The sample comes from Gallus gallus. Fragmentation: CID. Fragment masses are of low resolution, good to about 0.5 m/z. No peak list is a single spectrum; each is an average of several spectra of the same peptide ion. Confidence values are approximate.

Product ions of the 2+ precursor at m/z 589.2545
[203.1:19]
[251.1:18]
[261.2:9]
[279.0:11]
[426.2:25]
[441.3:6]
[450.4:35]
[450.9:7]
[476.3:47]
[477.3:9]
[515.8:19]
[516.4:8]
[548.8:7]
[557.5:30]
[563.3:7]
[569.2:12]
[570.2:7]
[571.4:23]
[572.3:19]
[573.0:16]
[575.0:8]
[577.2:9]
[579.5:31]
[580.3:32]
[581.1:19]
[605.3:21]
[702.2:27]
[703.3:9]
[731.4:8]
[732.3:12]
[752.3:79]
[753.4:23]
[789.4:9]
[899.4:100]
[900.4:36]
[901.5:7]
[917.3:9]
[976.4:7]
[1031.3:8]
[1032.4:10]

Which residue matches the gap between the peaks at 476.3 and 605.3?
Observed 129.0, residue mass 129.0, matched to glutamate (E).

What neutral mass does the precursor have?
The neutral mass is 1176.494 Da, from (m/z − 1.00728) × 2.

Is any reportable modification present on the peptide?
Yes, it carries oxidation on M3.

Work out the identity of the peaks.
261.2 y2, 476.3 y4, 605.3 y5, 752.3 y6, 899.4 y7, 450.4 y7^2, 515.8 y8^2, 279.0 b2, 426.2 b3, 573.0 b4, 702.2 b5, 789.4 b6, 917.3 b7, 1031.3 b8, 441.3 y7-H2O^2, 251.1 a2, 580.3 prec-H2O^2, 477.3 y4 13C, 703.3 b5 13C, 753.4 y6 13C, 900.4 y7 13C

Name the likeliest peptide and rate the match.
FMM(+15.99)FESQNK [almost certain]

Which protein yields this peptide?
Ovotransferrin (P02789), residues 644 to 652.

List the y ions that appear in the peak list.
y2, y4, y5, y6, y7 and y8.